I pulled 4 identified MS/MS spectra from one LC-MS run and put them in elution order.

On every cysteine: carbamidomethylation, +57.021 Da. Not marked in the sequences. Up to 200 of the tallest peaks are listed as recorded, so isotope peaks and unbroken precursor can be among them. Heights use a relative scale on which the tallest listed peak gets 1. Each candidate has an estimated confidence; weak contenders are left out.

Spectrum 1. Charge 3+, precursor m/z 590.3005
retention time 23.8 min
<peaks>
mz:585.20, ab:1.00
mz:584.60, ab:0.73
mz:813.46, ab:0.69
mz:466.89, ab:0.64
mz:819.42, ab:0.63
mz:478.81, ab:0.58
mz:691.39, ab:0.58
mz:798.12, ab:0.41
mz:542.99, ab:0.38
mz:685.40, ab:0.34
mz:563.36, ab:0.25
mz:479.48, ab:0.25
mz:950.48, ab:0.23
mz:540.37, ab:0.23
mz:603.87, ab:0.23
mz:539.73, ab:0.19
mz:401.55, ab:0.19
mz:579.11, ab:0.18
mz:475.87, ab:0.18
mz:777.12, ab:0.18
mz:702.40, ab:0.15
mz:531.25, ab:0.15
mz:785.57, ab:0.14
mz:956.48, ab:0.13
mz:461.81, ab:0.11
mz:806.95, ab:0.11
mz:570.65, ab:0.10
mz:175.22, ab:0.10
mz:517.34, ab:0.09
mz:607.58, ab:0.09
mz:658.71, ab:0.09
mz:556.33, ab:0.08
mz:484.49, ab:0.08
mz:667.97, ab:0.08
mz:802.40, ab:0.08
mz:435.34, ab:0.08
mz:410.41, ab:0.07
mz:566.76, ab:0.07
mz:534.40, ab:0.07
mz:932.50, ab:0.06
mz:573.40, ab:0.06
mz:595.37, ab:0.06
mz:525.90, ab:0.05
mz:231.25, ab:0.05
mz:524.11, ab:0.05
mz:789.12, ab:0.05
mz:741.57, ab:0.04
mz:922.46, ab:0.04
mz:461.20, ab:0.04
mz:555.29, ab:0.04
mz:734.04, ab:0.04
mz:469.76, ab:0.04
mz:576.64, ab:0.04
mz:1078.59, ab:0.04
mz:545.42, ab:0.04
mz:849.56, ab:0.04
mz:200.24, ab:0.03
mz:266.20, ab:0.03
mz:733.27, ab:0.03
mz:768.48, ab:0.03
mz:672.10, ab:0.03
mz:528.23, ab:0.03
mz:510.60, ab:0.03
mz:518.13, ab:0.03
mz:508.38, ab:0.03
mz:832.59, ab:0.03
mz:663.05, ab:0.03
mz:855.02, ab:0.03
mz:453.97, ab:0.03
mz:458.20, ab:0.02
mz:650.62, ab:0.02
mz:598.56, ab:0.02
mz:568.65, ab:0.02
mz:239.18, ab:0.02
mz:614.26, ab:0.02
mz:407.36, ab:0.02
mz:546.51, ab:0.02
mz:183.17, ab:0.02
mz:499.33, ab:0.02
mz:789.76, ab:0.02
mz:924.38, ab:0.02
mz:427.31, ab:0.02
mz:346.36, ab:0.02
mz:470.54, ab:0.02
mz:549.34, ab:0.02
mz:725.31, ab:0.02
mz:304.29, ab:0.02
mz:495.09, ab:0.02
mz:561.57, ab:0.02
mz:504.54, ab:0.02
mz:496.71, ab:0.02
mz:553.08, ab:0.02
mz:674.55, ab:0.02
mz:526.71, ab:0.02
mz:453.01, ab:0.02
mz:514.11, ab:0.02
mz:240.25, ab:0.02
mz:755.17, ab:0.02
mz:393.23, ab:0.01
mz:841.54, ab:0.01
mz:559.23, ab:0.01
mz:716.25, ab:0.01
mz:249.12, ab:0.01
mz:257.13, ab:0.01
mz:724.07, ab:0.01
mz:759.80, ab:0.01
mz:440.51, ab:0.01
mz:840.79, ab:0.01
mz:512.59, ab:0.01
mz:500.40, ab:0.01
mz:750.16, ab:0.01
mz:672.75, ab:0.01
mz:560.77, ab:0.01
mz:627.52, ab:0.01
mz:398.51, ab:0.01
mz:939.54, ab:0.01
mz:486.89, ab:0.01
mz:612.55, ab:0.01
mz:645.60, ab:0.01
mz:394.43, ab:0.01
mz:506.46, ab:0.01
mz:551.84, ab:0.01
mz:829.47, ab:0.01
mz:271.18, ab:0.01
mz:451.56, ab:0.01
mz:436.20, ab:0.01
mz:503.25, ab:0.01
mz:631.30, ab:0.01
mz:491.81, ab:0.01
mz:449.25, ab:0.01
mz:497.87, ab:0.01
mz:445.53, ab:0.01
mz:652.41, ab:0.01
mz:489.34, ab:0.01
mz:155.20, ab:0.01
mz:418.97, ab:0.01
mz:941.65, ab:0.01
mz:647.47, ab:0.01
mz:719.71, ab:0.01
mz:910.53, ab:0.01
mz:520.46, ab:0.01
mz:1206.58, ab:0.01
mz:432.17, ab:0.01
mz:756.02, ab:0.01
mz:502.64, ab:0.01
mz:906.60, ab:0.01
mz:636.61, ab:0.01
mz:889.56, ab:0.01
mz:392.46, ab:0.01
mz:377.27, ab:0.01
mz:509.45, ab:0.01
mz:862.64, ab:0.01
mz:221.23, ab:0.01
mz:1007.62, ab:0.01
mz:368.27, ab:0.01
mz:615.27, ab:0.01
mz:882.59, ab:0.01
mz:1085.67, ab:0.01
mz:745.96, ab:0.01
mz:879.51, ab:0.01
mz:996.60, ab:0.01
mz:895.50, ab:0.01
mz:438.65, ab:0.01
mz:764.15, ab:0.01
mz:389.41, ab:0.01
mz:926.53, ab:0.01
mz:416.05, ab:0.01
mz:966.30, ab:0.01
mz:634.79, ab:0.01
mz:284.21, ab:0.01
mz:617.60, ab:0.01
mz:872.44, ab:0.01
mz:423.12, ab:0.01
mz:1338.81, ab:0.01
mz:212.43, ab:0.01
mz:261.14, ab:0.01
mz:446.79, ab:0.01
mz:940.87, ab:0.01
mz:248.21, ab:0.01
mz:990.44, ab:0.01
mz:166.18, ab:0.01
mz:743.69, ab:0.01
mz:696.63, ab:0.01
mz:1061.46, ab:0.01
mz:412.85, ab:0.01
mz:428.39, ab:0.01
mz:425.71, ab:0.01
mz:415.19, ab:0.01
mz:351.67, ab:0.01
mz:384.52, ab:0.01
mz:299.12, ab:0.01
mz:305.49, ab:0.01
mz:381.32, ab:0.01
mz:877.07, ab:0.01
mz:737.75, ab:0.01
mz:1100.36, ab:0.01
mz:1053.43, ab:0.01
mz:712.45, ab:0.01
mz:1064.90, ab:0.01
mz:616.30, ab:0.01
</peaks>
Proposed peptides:
1. ASFQVGTEEEKKM(ox)LR [probable]
Mods: oxidation on M13
Calculated monoisotopic mass: 1767.8825 Da
Fragment matches: 584.60 = prec-18^3, 691.39 = y5 or b7, 798.12 = b14^2, 563.36 = y4, 603.87 = b11^2, 539.73 = b10^2 or y8^2, 175.22 = y1, 667.97 = b12^2, 435.34 = y3, 741.57 = b13^2, 545.42 = y4-18, 849.56 = y14^2, 436.20 = y3 isotope

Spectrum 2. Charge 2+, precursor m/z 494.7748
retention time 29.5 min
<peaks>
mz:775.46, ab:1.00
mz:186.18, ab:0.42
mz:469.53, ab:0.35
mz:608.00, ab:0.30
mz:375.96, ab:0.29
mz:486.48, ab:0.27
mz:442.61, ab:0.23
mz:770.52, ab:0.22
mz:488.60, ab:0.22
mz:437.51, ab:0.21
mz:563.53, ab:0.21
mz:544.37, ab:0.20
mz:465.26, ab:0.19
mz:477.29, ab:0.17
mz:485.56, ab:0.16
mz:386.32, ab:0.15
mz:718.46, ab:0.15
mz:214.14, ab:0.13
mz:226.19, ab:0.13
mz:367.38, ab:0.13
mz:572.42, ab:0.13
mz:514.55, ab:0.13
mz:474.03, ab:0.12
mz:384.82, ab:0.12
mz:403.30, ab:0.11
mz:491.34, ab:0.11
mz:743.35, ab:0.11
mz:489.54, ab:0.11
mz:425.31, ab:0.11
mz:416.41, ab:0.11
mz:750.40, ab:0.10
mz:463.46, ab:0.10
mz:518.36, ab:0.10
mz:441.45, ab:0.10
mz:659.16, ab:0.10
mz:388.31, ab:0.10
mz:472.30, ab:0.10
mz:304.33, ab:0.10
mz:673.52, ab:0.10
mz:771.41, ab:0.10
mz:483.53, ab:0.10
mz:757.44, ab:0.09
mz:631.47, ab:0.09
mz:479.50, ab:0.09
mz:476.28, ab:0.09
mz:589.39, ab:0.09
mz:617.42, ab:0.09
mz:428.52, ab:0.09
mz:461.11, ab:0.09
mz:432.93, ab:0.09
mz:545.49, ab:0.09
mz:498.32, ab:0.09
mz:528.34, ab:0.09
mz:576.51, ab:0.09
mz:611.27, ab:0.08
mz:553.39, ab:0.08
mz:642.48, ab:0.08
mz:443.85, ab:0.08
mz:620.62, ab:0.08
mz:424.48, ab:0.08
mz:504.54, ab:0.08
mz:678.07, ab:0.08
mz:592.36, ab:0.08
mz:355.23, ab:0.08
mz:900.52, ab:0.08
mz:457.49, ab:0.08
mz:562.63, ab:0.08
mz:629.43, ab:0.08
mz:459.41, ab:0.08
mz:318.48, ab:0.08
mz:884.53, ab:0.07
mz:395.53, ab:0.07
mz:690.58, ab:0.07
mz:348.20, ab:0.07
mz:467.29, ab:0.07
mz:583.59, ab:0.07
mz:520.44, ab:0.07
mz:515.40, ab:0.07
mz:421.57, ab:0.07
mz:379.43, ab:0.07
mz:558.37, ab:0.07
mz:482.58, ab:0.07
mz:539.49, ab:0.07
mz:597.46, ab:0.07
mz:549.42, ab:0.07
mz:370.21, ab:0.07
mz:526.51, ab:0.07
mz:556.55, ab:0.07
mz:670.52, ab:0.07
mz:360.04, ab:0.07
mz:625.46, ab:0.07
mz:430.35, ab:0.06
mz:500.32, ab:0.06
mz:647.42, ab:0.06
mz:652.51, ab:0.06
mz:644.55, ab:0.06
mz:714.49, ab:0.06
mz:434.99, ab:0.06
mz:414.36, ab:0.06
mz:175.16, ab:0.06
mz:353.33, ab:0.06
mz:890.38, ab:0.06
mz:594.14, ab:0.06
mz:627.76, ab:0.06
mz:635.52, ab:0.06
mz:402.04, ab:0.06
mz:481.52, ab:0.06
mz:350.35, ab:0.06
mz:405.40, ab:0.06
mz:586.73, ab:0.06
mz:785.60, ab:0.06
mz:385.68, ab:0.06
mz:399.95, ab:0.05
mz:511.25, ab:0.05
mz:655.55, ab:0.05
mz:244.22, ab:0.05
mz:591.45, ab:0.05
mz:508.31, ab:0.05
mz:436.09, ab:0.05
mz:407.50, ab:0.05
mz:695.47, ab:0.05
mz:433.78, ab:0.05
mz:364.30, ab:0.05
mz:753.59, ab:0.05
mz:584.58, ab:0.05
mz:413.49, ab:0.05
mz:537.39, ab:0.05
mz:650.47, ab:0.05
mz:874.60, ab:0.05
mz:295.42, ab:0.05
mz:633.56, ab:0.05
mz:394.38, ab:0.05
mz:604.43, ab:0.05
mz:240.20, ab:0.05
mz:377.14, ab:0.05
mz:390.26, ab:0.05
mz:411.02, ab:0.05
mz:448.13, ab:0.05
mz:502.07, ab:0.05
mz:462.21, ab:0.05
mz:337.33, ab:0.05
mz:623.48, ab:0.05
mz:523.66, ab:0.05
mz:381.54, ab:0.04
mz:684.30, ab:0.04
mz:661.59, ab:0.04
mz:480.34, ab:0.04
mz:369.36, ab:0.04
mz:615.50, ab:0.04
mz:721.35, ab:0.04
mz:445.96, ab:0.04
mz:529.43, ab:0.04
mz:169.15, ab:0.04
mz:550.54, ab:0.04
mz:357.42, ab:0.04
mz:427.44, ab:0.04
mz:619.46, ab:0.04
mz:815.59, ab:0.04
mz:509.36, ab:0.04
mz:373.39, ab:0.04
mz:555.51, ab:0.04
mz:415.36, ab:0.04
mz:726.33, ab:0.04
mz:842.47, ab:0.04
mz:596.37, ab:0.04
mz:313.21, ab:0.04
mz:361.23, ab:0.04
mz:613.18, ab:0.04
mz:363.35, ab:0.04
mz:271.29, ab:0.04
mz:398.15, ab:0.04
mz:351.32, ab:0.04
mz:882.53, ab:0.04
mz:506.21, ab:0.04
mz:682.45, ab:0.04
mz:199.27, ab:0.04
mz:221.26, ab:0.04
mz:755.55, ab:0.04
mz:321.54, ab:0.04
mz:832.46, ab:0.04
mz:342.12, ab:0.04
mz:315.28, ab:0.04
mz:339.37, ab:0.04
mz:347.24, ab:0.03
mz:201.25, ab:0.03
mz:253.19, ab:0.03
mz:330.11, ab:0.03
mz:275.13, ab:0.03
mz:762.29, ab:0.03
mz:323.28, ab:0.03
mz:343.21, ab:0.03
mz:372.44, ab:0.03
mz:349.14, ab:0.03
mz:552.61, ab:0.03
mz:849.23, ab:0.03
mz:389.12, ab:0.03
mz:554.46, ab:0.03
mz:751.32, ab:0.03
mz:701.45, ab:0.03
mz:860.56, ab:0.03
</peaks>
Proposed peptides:
1. NVGSLDKGAK [secure]
Mods: none
Calculated monoisotopic mass: 987.5349 Da
Fragment matches: 775.46 = y8, 186.18 = a2, 718.46 = y7, 214.14 = b2, 403.30 = y4, 518.36 = y5, 631.47 = y6, 714.49 = b7, 842.47 = b9, 275.13 = y3

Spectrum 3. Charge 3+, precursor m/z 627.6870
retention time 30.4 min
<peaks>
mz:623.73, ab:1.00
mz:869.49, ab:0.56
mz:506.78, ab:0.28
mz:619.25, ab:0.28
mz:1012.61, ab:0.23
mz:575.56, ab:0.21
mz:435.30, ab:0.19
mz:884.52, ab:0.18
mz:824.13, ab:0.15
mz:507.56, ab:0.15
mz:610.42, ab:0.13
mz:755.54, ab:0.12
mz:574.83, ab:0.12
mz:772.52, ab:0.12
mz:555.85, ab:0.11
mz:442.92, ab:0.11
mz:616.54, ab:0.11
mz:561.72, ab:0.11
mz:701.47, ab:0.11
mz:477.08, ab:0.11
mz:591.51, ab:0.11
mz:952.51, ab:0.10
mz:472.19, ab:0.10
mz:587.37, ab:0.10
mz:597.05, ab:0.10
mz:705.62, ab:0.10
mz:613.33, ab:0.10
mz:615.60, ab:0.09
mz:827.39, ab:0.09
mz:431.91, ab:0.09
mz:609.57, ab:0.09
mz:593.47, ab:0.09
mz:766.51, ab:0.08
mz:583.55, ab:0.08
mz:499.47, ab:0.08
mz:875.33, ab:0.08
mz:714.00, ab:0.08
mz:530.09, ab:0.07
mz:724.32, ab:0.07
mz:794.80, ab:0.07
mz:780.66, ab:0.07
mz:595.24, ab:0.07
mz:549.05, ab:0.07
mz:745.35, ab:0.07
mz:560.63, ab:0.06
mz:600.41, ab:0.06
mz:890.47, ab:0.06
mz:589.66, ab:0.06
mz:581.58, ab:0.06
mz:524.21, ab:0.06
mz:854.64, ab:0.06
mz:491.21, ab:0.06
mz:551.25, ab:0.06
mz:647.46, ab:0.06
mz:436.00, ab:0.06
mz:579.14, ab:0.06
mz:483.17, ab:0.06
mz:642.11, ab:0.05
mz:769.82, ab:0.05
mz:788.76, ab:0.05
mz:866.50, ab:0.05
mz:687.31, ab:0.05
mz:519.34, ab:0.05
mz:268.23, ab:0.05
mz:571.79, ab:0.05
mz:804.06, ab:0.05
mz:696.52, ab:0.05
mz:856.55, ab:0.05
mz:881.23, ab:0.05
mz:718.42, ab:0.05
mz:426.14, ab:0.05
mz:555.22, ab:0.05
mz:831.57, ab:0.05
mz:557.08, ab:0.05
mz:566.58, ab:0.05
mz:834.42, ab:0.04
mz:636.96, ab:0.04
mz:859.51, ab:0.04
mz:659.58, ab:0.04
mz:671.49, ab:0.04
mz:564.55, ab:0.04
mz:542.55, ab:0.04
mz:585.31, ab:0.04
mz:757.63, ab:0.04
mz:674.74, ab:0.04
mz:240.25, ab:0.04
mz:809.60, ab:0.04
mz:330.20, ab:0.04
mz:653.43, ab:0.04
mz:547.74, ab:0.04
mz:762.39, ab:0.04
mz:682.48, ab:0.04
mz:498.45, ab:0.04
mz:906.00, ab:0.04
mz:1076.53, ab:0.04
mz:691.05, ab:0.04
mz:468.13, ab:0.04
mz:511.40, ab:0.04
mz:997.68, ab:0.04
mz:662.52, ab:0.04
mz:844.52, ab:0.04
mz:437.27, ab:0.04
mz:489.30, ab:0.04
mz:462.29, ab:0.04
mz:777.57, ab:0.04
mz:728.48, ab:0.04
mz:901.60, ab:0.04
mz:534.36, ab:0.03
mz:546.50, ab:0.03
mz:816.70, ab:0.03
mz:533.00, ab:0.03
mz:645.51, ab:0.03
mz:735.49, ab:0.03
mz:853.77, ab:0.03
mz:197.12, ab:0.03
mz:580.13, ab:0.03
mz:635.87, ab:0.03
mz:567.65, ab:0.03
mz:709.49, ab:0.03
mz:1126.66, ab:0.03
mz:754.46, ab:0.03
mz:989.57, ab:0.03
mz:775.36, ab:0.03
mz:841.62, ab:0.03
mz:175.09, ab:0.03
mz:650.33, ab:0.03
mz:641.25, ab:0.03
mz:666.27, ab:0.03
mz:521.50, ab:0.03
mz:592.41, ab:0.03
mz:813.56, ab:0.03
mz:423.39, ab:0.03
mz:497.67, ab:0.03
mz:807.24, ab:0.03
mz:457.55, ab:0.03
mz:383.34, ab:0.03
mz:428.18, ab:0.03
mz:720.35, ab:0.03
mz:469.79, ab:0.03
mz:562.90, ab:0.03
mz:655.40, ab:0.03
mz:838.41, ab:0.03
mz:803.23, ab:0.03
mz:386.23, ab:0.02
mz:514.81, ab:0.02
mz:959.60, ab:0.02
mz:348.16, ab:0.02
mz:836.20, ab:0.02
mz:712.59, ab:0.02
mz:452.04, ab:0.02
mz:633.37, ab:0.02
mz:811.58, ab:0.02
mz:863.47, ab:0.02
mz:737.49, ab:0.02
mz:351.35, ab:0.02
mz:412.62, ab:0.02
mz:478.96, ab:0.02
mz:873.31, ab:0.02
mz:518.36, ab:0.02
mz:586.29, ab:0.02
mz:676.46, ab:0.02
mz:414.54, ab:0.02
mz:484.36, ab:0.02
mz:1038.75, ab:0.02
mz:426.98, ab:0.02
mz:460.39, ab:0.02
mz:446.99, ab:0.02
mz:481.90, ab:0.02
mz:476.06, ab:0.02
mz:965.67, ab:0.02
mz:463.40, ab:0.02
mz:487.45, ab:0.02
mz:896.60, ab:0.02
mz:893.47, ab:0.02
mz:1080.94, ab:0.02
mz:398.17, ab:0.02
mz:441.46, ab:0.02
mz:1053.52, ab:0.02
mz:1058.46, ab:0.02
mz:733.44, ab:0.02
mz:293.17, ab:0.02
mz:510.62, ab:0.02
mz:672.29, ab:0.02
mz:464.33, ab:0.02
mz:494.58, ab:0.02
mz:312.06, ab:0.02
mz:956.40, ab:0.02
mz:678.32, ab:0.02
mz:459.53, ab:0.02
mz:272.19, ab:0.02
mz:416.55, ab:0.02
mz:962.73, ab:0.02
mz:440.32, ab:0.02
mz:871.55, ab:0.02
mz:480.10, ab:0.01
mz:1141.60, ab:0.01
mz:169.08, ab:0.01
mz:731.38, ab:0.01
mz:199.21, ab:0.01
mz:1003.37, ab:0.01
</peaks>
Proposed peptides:
1. GRHLYKEKPATQPVTR [secure]
Mods: none
Calculated monoisotopic mass: 1880.0381 Da
Fragment matches: 869.49 = y8, 506.78 = b8^2, 1012.61 = b8, 435.30 = y8^2, 884.52 = b7, 610.42 = b5-17, 755.54 = b6, 772.52 = y7, 442.92 = b7^2, 701.47 = y6, 472.19 = y4, 705.62 = b12^2, 499.47 = y9^2, 600.41 = y5, 997.68 = y9, 1126.66 = y10

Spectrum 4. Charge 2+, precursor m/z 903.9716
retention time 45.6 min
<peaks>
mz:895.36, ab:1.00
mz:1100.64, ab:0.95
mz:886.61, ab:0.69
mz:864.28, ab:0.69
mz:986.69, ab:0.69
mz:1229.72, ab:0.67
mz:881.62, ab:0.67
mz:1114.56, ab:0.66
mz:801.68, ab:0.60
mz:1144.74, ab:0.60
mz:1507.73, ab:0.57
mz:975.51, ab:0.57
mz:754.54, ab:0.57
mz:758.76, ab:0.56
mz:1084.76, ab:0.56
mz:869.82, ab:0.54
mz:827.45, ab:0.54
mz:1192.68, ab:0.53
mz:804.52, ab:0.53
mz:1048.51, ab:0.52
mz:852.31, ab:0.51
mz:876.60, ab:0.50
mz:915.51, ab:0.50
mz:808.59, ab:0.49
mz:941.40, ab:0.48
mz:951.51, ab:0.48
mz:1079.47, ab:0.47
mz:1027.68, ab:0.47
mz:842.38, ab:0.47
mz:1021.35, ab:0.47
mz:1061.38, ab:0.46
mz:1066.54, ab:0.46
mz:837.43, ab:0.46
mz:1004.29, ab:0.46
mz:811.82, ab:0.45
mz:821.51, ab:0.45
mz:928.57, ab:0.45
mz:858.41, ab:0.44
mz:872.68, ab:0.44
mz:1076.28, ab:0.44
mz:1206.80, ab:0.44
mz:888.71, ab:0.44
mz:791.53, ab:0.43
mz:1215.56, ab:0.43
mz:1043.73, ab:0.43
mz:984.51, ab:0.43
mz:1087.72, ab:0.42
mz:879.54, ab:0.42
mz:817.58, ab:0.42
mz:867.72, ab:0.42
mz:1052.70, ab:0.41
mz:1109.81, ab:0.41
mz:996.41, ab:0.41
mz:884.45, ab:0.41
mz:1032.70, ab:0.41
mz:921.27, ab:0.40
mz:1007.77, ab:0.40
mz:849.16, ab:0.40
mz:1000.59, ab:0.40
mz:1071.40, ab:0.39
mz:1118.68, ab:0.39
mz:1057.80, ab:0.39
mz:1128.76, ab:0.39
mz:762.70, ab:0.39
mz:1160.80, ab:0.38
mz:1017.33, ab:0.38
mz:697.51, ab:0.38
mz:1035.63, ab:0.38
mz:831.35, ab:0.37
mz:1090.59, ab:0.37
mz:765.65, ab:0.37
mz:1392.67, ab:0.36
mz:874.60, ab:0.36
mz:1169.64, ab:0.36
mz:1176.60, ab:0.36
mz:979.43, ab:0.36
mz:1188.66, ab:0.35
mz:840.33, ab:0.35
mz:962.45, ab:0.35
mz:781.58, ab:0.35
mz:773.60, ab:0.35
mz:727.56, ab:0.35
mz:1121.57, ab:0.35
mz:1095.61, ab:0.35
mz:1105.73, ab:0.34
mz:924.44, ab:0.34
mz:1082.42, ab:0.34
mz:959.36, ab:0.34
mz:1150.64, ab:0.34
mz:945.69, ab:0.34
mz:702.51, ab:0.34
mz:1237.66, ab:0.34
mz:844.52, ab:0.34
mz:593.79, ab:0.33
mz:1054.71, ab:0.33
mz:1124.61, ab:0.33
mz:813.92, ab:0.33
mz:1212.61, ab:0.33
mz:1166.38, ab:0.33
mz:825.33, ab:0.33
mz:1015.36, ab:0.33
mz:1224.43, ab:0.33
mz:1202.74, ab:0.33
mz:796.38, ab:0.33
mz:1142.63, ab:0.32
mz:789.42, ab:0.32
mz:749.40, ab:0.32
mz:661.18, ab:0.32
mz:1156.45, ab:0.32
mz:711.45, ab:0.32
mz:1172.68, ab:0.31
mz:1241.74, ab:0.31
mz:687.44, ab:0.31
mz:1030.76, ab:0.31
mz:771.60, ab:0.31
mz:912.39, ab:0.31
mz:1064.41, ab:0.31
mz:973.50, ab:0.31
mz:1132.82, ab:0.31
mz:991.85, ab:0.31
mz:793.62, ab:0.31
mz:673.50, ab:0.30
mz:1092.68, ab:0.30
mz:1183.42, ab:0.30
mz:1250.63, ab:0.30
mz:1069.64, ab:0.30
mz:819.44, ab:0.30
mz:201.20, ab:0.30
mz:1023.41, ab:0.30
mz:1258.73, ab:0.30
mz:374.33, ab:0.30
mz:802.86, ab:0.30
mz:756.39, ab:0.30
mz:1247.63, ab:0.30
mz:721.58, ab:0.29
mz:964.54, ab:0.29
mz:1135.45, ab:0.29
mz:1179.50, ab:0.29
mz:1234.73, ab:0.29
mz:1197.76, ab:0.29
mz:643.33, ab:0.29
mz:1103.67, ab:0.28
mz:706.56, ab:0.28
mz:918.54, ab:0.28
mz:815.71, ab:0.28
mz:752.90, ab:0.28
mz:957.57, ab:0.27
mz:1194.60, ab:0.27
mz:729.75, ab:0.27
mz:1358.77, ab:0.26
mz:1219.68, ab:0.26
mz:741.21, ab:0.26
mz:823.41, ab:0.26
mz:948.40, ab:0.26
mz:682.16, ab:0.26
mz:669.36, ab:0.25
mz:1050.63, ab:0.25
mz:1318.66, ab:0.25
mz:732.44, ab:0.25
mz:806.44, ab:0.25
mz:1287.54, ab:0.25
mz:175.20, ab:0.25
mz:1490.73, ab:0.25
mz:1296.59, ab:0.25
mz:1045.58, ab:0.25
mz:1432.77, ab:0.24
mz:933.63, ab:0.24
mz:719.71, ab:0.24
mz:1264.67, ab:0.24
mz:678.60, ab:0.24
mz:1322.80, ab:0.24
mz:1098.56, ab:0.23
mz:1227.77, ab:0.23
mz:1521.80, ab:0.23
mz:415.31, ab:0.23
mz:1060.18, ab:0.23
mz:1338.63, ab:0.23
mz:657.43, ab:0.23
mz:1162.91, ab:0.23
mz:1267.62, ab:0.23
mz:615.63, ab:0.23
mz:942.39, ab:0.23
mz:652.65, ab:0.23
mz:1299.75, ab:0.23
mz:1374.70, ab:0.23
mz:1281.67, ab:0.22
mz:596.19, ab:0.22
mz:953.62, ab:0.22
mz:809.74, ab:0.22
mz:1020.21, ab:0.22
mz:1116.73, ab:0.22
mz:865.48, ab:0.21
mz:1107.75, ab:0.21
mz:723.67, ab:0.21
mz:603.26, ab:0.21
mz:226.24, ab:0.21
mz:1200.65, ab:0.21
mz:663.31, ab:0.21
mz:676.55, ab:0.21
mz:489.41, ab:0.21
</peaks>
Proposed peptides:
1. SLVDYENANKALDKAR [secure]
Mods: none
Calculated monoisotopic mass: 1805.9272 Da
Fragment matches: 895.36 = prec-18^2, 1100.64 = y10, 986.69 = y9, 1229.72 = y11, 801.68 = y7, 1507.73 = y13, 915.51 = y8, 821.51 = b7, 1392.67 = y12, 673.50 = y6, 201.20 = b2, 374.33 = y3, 802.86 = y7 isotope, 1318.66 = b12, 175.20 = y1, 1490.73 = y13-17, 415.31 = b4, 615.63 = y11^2, 1374.70 = y12-18, 489.41 = y4

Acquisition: Sample species: Pogona vitticeps. Digestion was done with trypsin. Acquisition was done on Orbitrap Fusion Lumos. Fragment m/z values are accurate only to about 0.5.